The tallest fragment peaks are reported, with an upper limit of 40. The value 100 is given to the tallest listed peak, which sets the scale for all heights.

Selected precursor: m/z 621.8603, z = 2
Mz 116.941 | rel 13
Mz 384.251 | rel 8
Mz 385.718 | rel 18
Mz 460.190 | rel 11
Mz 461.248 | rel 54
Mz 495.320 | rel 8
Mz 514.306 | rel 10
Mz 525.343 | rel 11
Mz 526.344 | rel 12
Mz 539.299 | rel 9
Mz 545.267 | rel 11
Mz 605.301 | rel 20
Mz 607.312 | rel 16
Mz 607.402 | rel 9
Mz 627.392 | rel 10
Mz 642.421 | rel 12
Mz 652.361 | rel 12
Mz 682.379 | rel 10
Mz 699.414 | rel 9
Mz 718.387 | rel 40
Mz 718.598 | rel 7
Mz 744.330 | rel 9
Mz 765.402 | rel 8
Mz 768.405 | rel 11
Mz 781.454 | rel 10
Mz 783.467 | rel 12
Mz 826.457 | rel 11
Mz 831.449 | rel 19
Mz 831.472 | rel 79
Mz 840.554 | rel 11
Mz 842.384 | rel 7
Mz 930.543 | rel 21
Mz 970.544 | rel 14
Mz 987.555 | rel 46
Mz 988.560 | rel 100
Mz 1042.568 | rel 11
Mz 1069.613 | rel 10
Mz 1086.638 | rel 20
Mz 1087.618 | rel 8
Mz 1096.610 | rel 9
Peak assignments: 461.248 y3+, 605.301 y5+, 718.387 y6+, 831.472 y7+, 930.543 y8+, 987.555 y9+, 1086.638 y10+, 525.343 b5+, 1096.610 b10+, 970.544 y9-NH3+, 1069.613 y10-NH3+
Assignment: (+57.02)-VVGVLLGSWQK
Assignment confidence: 85%
Close rivals: -
Mods: carbamidomethylation on the N-terminus
Theoretical neutral mass: 1241.7132 Da
Protein's organism: Mus musculus
Neutral mass: 1241.706 Da
Stretches of unproven order: G7-S8, W9-Q10

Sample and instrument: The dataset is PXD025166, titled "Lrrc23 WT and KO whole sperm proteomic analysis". Sample species: Mus musculus. Protease used: trypsin. Note that the instrument was timsTOF Pro.